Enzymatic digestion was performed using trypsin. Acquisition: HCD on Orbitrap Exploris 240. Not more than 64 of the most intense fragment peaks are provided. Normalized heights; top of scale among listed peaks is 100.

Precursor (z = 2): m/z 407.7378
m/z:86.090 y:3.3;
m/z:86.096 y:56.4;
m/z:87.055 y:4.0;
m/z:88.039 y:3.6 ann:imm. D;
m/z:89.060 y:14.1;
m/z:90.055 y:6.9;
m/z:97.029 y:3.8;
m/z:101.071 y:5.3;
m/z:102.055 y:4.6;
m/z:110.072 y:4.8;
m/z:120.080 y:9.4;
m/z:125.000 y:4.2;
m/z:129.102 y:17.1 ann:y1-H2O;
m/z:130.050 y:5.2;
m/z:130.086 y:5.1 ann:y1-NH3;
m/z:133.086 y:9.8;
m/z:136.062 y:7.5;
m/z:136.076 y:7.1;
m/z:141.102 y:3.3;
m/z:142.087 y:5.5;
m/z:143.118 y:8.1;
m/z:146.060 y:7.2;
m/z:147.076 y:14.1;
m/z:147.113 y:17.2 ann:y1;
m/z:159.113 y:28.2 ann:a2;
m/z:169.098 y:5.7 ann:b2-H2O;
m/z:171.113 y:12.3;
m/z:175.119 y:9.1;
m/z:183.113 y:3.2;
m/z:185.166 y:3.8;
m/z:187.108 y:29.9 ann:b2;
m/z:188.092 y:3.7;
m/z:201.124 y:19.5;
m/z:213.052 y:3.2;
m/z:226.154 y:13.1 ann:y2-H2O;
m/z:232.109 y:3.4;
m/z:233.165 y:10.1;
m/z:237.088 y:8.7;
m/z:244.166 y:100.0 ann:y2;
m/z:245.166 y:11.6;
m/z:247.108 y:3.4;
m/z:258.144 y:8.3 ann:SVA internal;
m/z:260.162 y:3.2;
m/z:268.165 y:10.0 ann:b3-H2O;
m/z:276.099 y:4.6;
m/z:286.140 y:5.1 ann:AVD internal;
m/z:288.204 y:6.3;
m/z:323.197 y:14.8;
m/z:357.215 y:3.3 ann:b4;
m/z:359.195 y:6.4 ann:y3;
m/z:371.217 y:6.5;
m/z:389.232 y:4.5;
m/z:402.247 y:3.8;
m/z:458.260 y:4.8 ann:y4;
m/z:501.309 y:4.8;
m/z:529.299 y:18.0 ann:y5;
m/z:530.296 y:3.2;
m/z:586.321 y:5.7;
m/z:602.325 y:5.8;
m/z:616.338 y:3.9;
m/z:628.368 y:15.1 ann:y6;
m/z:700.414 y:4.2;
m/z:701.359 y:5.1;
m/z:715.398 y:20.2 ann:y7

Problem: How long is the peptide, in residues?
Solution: The peptide is 8 residues long.

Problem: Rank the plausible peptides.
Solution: VSVAVDPK (confidence 99%)